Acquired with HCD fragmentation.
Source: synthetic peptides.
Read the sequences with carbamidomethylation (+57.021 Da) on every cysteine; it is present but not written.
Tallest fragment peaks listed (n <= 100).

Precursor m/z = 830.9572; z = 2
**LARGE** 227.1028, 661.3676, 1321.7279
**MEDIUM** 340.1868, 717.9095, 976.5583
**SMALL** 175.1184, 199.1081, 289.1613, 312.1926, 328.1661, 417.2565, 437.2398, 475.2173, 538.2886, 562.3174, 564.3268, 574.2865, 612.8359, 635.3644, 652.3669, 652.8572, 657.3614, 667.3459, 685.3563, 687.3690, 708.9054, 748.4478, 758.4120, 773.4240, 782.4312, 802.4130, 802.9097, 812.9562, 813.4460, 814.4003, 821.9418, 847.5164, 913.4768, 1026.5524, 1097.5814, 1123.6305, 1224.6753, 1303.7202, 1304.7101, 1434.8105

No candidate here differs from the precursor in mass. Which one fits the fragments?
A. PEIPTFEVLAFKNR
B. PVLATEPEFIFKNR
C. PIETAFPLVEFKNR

Option A. Count the b and y ions that match: 25 for A, 6 for B and 9 for C.

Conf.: almost certain, 99%
Annotated peaks:
1321.7279: y11
661.3676: y11++
227.1028: b2
340.1868: b3
717.9095: y12++
976.5583: y8
635.3644: y5
748.4478: y6
847.5164: y7
1123.6305: y9
199.1081: a2
1224.6753: y10
564.3268: y4
1434.8105: y12
574.2865: int. PTFEV
417.2565: y3
475.2173: int. PTFE
312.1926: a3
782.4312: y13++
1304.7101: y11-NH3
685.3563: b6
652.8572: y11-NH3++
652.3669: y11-H2O++
814.4003: b7
562.3174: y9++
289.1613: y2
687.3690: int. PTFEVL
1303.7202: y11-H2O
175.1184: y1
538.2886: b5
708.9054: y12-H2O++
612.8359: y10++
1026.5524: b9
437.2398: b4
1097.5814: b10
773.4240: y13-H2O++
657.3614: a6
667.3459: b6-H2O